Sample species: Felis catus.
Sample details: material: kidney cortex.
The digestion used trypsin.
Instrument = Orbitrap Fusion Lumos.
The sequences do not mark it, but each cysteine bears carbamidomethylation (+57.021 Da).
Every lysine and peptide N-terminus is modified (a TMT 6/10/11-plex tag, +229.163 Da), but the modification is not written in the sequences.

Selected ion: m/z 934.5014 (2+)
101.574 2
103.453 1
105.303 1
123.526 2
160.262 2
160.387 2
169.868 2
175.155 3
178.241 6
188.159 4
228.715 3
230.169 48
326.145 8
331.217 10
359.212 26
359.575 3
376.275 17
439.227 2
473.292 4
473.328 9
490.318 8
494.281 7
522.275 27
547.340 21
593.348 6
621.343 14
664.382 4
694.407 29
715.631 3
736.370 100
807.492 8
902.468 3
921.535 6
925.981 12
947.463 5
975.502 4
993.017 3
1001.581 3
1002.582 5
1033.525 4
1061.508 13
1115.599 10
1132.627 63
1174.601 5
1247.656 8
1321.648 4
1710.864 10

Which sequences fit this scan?
EYVDPNNIFGNK - 0.99

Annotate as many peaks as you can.
376.275	y1
490.318	y2
547.340	y3
694.407	y4
807.492	y5
921.535	y6
1132.627	y8
1247.656	y9
359.212	b1
522.275	b2
621.343	b3
736.370	b4
947.463	b6
1061.508	b7
1174.601	b8
473.292	y2-NH3
1115.599	y8-NH3
331.217	a1
494.281	a2
593.348	a3
925.981	precursor-NH3²⁺
326.145	int PNN
439.227	int PNNI
230.169	cleaved tag

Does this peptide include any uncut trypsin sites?
The peptide contains none.

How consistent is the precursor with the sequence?
Theoretical m/z 934.5014; mass error 0.0 ppm.